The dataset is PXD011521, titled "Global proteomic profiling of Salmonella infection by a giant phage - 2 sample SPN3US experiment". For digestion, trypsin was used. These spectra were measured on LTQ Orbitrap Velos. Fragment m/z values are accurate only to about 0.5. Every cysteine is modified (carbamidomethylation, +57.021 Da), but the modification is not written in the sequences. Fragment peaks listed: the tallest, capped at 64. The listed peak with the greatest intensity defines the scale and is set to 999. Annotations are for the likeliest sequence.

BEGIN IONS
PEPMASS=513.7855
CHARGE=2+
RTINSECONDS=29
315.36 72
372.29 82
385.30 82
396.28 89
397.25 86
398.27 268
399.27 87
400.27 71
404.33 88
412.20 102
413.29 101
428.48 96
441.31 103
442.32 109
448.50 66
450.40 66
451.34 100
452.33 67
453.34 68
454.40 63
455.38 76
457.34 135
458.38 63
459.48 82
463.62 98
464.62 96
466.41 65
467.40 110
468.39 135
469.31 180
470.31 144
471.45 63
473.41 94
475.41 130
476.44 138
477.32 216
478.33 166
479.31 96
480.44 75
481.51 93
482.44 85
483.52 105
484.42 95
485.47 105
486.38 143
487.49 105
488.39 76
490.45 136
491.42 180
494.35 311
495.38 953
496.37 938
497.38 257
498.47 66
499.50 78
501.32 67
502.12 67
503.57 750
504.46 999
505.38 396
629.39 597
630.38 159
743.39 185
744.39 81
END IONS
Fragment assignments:
404.33	y3
629.39	y5
315.36	y5(2+)
743.39	y6
398.27	b4
495.38	b5
477.32	b5-H2O
504.46	precursor-H2O(2+)
399.27	b4 isotope
630.38	y5 isotope
744.39	y6 isotope
Sequences that fit:
* LGLNPQQTR - secure
Elemental formula: C43H75N15O14
Monoisotopic mass: 1025.5618 Da
Mass error: -5.2 ppm
Share of listed intensity explained: 34%
Bonds covered: 4 of 8